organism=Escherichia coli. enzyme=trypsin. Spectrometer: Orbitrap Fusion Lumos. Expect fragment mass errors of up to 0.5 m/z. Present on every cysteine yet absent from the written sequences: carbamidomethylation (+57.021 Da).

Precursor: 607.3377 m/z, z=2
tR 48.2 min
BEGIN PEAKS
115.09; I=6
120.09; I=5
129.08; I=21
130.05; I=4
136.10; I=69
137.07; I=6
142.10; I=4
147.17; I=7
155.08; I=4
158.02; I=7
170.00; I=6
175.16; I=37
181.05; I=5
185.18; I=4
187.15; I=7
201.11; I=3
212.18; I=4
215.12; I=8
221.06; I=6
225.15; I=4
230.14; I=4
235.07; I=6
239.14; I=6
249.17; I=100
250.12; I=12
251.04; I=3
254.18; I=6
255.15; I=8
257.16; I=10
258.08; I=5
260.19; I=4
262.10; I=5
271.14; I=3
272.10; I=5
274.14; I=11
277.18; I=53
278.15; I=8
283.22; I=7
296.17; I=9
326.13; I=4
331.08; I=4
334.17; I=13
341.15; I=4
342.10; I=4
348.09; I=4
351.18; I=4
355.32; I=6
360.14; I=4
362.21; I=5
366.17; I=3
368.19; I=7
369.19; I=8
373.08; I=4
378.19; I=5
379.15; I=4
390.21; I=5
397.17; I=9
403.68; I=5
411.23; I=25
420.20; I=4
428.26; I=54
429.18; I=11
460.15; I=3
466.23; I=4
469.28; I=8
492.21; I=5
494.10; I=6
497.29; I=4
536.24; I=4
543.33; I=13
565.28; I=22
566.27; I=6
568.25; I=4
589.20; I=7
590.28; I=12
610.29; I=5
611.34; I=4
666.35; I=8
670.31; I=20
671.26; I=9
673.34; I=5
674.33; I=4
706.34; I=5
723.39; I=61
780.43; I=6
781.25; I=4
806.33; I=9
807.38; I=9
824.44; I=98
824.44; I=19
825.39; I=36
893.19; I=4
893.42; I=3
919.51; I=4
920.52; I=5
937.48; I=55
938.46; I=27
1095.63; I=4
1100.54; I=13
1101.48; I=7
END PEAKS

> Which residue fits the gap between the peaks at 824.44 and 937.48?
Gap 113.04: leucine or isoleucine (L/I), residue mass 113.08.

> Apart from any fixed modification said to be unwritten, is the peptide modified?
The answer is no.

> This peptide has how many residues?
The peptide is 11 residues long.

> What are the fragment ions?
175.16 = y1; 274.14 = y2; 428.26 = y4; 565.28 = y5; 666.35 = y6; 334.17 = y6^2+; 723.39 = y7; 824.44 = y8; 937.48 = y9; 469.28 = y9^2+; 1100.54 = y10; 277.18 = b2; 390.21 = b3; 257.16 = y2-NH3; 411.23 = y4-NH3; 706.34 = y7-NH3; 806.33 = y8-H2O; 919.51 = y9-H2O; 920.52 = y9-NH3; 249.17 = a2; 136.10 = imm. Y; 429.18 = y4 isotope; 566.27 = y5 isotope; 938.46 = y9 isotope; 1101.48 = y10 isotope

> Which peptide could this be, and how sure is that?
{"IYITGTHPGVR": "99%"}

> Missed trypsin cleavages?
The peptide contains none.